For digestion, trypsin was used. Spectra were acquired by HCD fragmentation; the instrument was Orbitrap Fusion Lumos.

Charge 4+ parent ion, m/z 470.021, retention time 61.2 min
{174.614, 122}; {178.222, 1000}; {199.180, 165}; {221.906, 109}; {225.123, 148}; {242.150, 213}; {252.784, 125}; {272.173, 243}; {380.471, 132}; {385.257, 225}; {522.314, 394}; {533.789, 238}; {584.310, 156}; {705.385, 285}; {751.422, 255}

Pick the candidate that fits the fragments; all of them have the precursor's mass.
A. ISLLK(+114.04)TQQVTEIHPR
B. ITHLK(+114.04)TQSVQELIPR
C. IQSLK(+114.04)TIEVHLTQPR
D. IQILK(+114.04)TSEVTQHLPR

Best fit: D

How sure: 99%
Assignments: 225.12: b_2-17 | 242.15: b_2 | 272.17: y_2 | 385.26: y_3 | 522.31: y_4 | 533.79: y_9^2 | 584.31: y_10^2 | 705.39: y_11^2 | 751.42: y_6